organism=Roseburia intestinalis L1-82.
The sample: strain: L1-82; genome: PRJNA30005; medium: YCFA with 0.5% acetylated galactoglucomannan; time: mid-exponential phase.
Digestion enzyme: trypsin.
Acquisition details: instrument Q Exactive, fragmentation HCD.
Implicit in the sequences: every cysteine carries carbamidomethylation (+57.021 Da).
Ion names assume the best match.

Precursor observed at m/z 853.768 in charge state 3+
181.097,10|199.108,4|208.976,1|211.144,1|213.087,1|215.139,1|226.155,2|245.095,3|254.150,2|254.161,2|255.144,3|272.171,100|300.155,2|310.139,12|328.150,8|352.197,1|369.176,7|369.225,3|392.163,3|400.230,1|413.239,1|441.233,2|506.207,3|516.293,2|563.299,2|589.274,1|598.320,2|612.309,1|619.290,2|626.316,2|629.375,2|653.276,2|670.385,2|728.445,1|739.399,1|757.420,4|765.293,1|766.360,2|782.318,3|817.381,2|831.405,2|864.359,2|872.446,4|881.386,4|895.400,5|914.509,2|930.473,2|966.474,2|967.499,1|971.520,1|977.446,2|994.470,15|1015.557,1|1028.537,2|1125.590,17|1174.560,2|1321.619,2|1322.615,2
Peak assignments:
272.171 → y2
670.385 → y6
757.420 → y7
872.446 → y8
971.520 → y9
1028.537 → y10
1125.590 → y11
563.299 → y11++
211.144 → b2
619.290 → b5
766.360 → b6
895.400 → b7
994.470 → b8
1321.619 → b11
254.161 → y2-H2O
255.144 → y2-NH3
831.405 → b7-CH4SO
930.473 → b8-CH4SO
977.446 → b8-NH3
1174.560 → b10-H2O
966.474 → a8
181.097 → PT-H2O internal
199.108 → PT internal
213.087 → DP internal
245.095 → PM(+15.99) internal
254.150 → PGV internal
310.139 → PTE-H2O internal
328.150 → PTE internal
369.176 → PGVD internal
392.163 → PM(+15.99)F internal
441.233 → PTEL internal
506.207 → PM(+15.99)FN internal
653.276 → PM(+15.99)FNF internal
782.318 → PM(+15.99)FNFE internal
1322.615 → b11 13C
Rank 1: IPM(+15.99)FNFEVPTELPGVDSGILDPR (0.99)
Theoretical neutral mass: 2558.2727 Da
Bond coverage: 13 of 22
Protein match: Phosphoenolpyruvate carboxykinase (ATP) (pckA, C7GDF5)
Order taken from the database: I1-P2, M3-N5, P9-E11, G18-D21, P22-R23